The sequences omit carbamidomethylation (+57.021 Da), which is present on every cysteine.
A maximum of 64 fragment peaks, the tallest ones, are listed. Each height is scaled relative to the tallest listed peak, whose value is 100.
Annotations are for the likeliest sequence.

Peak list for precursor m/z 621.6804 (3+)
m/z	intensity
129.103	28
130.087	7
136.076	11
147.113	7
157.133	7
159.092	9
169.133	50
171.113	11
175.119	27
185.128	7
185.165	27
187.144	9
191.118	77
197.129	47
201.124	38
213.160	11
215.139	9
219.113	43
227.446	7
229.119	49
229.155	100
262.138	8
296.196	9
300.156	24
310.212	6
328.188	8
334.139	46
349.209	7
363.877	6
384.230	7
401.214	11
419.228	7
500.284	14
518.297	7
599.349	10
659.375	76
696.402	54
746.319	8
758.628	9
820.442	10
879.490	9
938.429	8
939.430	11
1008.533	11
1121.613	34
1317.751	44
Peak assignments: y1 +K = 147.113, y2 +D = 262.138, y4 +KQ = 518.297, y7 +TFL = 879.490, y8 +E = 1008.533, y9 +L = 1121.613, y11 +PV = 1317.751, y11^2 = 659.375, b2 +FA = 219.113, b3 +D = 334.139, y1-H2O = 129.103, y1-NH3 = 130.087, y4-H2O = 500.284, a2 = 191.118, int VPV = 296.196, int ADI = 300.156, int IVP = 310.212, int DIV = 328.188
Match: FADIVPVLETFLKQDK (0.99)
Modifications: none; Formula: C88H139N19O25; Calculated monoisotopic mass: 1862.0190 Da; Error: +0.2 ppm; Matched intensity: 45%; Organism: Myxococcus xanthus; Observed mass: 1862.019 Da; Residues whose order the peaks leave open: F1-A2, I4-V5, P6-V7, T10-L12, K13-Q14

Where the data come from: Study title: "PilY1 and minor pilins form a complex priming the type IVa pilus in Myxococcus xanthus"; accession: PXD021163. Species of origin: Myxococcus xanthus DK 1622. Digestion enzyme: trypsin. The mass spectrometer was Q Exactive.